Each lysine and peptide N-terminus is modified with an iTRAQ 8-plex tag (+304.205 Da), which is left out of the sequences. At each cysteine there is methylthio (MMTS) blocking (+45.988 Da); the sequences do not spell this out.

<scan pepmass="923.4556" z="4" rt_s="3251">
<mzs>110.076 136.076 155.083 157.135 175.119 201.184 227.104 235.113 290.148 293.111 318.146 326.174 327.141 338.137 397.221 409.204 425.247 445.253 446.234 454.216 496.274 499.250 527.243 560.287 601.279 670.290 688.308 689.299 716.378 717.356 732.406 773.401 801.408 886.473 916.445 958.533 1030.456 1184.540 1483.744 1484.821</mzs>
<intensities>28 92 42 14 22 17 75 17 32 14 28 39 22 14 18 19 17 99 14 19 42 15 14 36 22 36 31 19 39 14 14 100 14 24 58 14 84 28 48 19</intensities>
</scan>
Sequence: CFSIDNPGYEPEVVAVHPGGDTVAIGGVDGNVR
Assignment confidence: 90%
Elemental formula: C153[13C]7H248N43[15N]O52S2
Monoisotopic mass: 3689.7761 Da
Cleavages seen: 13 of 32
Protein match: WD repeat-containing protein 1 (WDR1, O75083)
Protein's organism: Homo sapiens
Residues whose order the peaks leave open: D5-N6, P7-G8, Y9-H17, P18-A24, G27-V28, G30-V32
Marked peaks: 175.12 [y1], 445.25 [y4], 560.29 [y5], 716.38 [y7], 773.40 [y8], 886.47 [y9], 1483.74 [y16], 454.22 [b1], 601.28 [b2], 688.31 [b3], 801.41 [b4], 1030.46 [b6], 1184.54 [b8], 670.29 [b3-H2O], 155.08 [PG internal], 227.10 [EP internal], 293.11 [YE internal], 318.15 [PGY internal], 326.17 [PEV internal], 496.27 [PEVVA internal], 527.24 [PGGDTV internal], 136.08 [immonium Y]

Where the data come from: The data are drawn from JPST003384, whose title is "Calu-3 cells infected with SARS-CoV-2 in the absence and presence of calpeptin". Derived from Homo sapiens. Sample conditions: strain: Calu-3; material: cells. The proteins were cleaved with trypsin. The instrument in this experiment was TripleTOF 5600.